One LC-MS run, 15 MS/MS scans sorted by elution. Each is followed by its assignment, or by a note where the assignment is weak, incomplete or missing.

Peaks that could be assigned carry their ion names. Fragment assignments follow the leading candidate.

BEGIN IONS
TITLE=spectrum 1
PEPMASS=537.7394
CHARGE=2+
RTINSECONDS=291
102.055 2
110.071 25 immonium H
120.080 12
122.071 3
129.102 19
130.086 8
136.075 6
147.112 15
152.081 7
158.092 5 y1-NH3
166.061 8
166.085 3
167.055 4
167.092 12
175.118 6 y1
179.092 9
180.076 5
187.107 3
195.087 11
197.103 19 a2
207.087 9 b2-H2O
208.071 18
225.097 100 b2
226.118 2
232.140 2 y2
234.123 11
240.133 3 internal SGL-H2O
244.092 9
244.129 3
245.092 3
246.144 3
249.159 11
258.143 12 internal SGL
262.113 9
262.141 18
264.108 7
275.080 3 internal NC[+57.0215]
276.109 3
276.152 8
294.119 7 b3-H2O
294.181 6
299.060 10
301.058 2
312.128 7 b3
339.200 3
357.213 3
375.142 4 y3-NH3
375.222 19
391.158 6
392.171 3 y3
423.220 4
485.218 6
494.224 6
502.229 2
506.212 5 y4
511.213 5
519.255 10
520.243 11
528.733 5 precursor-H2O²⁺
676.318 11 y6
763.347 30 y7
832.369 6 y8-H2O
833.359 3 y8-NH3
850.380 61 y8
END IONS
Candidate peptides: {"AH[+15.9949]SSGLNC[+57.0215]GR": 0.65, "anything else": 0.35}

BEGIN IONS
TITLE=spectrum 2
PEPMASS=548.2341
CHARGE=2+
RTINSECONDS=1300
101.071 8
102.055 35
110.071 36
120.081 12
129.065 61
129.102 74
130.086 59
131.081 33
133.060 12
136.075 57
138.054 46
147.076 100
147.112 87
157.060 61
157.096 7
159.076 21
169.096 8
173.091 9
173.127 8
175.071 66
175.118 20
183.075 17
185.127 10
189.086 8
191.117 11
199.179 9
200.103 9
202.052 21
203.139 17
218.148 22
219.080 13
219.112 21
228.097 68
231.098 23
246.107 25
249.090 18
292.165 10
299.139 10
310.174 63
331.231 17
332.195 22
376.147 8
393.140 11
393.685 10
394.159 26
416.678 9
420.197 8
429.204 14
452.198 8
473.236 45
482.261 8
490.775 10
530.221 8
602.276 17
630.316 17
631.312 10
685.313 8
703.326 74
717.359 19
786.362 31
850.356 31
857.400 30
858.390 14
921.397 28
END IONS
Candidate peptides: unassigned

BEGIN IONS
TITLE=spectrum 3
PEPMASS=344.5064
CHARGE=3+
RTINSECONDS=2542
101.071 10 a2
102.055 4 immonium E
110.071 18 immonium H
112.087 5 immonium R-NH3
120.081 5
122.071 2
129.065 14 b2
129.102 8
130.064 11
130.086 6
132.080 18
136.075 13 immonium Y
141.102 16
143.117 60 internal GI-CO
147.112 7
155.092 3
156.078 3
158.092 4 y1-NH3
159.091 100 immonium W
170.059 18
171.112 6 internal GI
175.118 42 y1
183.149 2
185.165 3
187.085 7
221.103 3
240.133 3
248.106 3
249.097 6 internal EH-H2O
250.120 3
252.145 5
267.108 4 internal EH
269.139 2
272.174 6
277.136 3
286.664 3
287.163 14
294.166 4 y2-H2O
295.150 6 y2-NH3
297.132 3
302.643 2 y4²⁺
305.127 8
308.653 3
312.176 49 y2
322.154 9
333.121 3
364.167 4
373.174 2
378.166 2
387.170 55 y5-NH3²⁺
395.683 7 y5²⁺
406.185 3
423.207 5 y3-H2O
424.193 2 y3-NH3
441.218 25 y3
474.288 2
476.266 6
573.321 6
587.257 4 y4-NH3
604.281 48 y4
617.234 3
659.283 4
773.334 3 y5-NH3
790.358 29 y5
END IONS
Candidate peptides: {"AGIWYEHR": 0.99}
Formula: C48H66N14O12; Calculated mass: 1030.4985 Da; Mass error: -1.1 ppm; From protein: Isocitrate dehydrogenase [NADP] (DASC09_058140, A0AAV5QV52)

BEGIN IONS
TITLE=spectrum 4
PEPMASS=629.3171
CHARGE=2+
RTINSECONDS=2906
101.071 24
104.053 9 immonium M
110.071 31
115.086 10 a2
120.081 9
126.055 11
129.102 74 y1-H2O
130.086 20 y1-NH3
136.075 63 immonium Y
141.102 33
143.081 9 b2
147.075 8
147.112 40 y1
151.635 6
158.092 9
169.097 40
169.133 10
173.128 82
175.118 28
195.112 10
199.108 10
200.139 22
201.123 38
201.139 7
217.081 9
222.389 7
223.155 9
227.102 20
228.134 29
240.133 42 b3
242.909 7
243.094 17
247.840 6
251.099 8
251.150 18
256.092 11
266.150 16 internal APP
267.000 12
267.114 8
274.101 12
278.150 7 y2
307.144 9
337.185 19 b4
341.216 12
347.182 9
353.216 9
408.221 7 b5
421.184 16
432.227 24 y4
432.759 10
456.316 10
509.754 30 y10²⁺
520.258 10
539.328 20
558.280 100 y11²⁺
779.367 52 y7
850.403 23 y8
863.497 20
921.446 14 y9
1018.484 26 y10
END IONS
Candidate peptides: {"AAPPAAPYSPGMK": 0.99}
Formula: C57H88N14O16S; Calculated mass: 1256.6223 Da; Mass error: -2.1 ppm; From protein: Isoleucine biosynthesis protein (DASC09_056470, A0AAV5QW21)

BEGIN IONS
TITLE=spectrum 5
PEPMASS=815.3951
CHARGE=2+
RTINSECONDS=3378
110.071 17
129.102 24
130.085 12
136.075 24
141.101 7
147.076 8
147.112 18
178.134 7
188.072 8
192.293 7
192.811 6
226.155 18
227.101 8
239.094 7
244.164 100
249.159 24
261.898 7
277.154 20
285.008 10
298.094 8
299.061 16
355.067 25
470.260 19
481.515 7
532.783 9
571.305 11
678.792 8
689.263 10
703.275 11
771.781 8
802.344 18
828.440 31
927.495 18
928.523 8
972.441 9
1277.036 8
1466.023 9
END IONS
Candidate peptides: unidentified

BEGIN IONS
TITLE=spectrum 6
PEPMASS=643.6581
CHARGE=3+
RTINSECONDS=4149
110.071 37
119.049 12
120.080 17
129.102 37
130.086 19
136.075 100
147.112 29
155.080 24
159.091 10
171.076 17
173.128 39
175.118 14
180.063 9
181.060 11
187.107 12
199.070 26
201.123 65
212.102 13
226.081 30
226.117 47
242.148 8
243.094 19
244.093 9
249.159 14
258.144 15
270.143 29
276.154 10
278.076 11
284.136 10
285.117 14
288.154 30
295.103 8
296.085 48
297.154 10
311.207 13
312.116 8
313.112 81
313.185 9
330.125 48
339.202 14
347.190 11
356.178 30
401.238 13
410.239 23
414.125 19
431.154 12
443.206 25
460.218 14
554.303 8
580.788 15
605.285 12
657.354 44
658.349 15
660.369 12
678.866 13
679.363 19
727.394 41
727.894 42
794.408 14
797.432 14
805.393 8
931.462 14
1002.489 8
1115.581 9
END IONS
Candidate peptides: none found

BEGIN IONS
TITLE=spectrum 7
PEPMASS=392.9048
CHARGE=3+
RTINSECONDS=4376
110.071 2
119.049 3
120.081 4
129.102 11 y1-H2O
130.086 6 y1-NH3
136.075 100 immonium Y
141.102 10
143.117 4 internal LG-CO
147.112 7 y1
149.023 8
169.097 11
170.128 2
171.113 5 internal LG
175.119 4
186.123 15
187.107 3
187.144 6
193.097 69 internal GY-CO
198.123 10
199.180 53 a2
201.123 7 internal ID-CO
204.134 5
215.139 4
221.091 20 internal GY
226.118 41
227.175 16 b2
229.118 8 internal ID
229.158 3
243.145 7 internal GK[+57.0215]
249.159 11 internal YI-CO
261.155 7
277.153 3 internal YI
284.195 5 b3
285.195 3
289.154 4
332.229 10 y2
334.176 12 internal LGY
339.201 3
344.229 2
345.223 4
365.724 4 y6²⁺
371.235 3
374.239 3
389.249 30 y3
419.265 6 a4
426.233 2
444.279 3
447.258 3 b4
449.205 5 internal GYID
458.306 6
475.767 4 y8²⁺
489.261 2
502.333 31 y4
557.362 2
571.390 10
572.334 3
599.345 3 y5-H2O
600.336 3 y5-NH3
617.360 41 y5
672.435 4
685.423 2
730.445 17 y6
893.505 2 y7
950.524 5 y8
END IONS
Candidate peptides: {"ILGYIDIGK[+57.0215]K": 0.60, "ILGYIDIGKK[+57.0215]": 0.15, "anything else": 0.25}
The doubt is over which residue is modified.

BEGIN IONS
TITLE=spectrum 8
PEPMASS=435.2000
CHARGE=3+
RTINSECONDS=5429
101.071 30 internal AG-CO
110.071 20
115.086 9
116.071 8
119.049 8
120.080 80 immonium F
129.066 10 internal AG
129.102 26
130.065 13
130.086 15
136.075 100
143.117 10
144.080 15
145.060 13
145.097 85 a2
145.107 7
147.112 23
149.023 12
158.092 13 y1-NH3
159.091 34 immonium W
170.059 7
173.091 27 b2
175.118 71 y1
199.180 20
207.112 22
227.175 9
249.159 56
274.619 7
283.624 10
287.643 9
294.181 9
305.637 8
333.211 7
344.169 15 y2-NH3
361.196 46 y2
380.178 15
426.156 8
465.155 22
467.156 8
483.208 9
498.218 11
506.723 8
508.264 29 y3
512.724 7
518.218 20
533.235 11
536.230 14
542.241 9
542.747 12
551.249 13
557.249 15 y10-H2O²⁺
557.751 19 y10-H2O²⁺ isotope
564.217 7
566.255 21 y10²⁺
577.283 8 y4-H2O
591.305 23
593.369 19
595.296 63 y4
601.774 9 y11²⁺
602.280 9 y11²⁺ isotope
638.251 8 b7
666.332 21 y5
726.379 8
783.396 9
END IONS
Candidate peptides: {"TAAGEGIASFWR with a potassium ion in place of a proton (+37.956 Da); the site is not settled": 0.90}
From protein: ADP/ATP translocase (DASC09_022960, A0AAV5QJW1)

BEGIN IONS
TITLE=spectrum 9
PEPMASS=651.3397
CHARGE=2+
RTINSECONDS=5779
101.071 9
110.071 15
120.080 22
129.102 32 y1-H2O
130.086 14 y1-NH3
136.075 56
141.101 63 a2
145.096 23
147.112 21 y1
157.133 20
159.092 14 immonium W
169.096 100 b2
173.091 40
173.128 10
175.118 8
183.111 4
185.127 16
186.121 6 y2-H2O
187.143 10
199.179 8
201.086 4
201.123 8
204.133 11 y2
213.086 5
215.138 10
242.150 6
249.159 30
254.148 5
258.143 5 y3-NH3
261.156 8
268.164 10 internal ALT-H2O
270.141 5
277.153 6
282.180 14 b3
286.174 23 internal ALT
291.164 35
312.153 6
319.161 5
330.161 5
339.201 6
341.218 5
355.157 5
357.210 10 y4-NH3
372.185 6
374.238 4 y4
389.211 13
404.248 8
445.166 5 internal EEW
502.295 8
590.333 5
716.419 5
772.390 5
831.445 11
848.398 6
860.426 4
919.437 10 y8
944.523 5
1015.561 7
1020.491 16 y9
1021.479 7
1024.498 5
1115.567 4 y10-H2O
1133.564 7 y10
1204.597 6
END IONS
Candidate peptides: {"PALTTEEWVAGK": 0.99}
Formula: C59H92N14O19; Calculated mass: 1300.6663 Da; Mass error: -1.1 ppm; From protein: Coronin (DASC09_038360, A0AAV5QPL8)

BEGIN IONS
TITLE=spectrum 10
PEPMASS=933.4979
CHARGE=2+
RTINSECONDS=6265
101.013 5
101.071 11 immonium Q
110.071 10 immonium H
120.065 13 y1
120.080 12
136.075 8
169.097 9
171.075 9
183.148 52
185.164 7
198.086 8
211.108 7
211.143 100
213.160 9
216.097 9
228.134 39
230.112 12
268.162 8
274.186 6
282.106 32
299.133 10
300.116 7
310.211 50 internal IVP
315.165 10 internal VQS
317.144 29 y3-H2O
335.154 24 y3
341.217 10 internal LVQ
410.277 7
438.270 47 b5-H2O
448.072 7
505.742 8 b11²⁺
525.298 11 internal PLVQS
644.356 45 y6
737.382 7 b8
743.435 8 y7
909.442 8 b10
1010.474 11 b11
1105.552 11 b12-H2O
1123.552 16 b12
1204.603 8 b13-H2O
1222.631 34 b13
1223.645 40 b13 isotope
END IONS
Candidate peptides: {"ISVVGGHSGDTIVPLVQST": 0.90}
Formula: C81H136N22O28; Calculated mass: 1864.9894 Da; Mass error: -4.4 ppm; From protein: Malate dehydrogenase (DASC09_022370, A0AAV5QK26)

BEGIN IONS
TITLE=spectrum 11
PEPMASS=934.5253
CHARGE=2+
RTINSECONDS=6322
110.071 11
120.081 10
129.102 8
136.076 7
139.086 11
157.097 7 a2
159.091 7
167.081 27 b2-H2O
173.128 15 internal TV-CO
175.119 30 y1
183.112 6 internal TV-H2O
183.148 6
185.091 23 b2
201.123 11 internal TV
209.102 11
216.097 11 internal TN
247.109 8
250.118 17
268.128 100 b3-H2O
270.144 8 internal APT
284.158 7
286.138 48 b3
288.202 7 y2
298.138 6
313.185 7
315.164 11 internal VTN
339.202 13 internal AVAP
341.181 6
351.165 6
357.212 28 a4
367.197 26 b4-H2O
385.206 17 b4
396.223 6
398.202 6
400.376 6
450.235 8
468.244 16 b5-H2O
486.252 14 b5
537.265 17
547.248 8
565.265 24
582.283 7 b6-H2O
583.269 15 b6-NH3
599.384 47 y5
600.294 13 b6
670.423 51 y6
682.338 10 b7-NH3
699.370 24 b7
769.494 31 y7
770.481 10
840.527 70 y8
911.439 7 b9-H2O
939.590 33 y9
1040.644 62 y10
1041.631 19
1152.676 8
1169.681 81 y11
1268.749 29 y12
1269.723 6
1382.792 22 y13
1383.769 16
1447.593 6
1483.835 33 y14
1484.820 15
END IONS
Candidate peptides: {"PSTVTNVETVAVAPTILR": 0.99}
Formula: C82H142N22O27; Calculated mass: 1867.0415 Da; Mass error: -2.9 ppm; From protein: NADH dehydrogenase [ubiquinone] flavoprotein 1, mitochondrial (DASC09_044290, A0AAV5QQS4)

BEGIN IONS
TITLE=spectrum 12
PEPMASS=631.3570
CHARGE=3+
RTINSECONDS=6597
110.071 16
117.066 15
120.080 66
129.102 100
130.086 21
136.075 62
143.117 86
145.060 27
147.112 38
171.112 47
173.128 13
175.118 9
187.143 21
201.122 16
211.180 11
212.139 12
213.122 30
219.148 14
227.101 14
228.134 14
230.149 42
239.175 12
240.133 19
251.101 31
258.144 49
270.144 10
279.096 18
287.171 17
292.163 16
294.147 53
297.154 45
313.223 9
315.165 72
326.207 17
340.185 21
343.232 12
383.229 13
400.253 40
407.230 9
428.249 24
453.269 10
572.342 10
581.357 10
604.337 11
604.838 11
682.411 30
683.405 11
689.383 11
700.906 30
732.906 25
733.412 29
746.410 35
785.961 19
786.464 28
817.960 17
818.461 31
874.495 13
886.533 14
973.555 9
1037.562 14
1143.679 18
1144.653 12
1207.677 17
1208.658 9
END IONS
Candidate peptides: unknown

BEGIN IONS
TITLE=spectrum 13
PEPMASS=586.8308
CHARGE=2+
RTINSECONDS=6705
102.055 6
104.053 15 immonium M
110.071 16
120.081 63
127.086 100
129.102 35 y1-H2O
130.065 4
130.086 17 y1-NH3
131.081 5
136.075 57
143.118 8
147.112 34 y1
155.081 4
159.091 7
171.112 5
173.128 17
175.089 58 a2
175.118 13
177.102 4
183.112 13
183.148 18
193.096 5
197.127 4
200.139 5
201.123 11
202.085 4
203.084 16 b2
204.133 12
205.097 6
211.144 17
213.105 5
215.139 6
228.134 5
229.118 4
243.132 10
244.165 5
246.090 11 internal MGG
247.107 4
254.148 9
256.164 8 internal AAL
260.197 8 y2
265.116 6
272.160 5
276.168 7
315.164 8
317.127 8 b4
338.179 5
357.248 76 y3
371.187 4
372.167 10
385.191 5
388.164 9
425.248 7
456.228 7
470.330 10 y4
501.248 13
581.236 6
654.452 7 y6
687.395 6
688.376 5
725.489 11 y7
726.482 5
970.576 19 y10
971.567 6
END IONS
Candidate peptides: {"AMGGMAALIPIK": 0.99}
Formula: C52H93N13O13S2; Calculated mass: 1171.6457 Da; Mass error: +1.1 ppm

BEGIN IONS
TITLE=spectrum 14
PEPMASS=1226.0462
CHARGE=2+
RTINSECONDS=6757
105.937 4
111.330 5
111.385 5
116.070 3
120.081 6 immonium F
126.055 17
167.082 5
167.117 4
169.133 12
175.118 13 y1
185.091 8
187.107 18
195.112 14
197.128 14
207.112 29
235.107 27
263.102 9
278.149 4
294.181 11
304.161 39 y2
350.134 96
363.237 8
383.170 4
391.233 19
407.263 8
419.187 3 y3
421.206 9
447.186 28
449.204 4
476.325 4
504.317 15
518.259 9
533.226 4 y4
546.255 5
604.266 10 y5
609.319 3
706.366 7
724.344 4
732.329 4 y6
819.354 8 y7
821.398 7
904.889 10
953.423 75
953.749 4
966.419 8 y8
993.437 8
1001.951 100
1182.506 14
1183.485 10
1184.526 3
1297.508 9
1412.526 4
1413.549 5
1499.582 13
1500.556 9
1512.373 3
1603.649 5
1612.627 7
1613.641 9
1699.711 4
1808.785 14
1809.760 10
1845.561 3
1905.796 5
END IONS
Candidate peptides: {"SYDIPPPVIADDSDFSQANDER": 0.90}
Formula: C105H155N27O41; Calculated mass: 2450.0874 Da; Mass error: -3.9 ppm; From protein: phosphoglycerate mutase (2,3-diphosphoglycerate-dependent) (DASC09_027150, A0AAV5QM16)

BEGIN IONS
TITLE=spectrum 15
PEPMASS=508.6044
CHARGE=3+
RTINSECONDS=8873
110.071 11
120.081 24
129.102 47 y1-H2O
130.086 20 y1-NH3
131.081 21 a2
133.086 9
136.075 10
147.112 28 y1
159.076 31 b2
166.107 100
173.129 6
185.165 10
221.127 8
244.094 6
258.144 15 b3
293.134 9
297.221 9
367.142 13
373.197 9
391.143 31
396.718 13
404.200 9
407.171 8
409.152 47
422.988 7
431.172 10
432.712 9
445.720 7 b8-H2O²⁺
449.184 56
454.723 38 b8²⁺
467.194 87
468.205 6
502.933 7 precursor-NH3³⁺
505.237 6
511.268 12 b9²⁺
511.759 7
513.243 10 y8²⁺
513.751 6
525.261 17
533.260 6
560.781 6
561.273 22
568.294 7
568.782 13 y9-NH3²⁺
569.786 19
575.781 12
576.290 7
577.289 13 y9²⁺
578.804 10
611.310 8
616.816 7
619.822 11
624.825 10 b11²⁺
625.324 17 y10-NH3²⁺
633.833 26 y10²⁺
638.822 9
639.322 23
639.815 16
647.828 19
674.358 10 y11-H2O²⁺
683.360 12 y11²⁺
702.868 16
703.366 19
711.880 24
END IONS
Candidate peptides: {"SAVLKIEELNLEK plus a calcium ion in place of two protons (+37.947 Da), site not determined": 0.90}
From protein: Hsp70 family chaperone (DASC09_049450, A0AAV5QSQ6)

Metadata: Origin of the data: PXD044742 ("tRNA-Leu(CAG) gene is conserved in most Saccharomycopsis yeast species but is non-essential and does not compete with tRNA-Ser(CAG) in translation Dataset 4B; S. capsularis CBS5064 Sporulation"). Source species: Saccharomycopsis capsularis. The study asks whether the conserved tRNA-Leu(CAG) gene of Saccharomycopsis yeasts causes CUG codons to be read as leucine as well as serine, particularly in meiosis and sporulation genes. This dataset holds shotgun proteomics of sporulating Saccharomycopsis capsularis strain CBS 5064 cultures, searched for CUG-site amino acid identity. Cells scraped from sporulation plates; PreOmics iST lysis, reduction, alkylation, LysC/trypsin digestion, with or without iST fractionation; C18 nanoLC (60 or 180 min) on Q Exactive, data-dependent top-12 HCD. Conditions of this sample: strain: CBS 5064; material: cells; treatment: sporulation conditions; medium: YM agar; time: 24 days at 25 °C. Enzyme used for proteolysis: trypsin. Note that the data were acquired on Q Exactive with HCD fragmentation.